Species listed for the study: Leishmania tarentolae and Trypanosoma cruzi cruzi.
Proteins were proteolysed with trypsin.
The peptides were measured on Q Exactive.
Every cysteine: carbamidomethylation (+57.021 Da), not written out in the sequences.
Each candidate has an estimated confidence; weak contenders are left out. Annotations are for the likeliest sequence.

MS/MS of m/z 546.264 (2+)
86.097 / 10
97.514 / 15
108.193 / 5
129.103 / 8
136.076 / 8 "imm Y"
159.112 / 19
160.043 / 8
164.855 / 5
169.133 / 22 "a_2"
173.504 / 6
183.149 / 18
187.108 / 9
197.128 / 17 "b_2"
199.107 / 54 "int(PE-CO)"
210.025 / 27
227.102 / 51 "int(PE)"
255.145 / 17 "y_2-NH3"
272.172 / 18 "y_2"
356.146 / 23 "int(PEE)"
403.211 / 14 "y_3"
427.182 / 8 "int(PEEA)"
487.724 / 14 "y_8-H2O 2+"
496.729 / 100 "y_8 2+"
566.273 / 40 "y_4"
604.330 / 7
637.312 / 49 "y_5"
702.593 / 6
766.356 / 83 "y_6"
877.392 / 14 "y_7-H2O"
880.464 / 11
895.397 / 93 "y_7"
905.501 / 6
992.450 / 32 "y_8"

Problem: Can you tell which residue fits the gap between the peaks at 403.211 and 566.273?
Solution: For a gap of 163.062, the match is tyrosine (Y), with residue mass 163.063.

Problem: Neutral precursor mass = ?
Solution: That works out to 1090.513 Da: (m/z − 1.00728) × 2.

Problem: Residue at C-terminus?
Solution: That is arginine (R).

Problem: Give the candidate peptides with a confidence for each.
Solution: VPEEAYMPR
Confidence in the match: 99%
Close rivals: none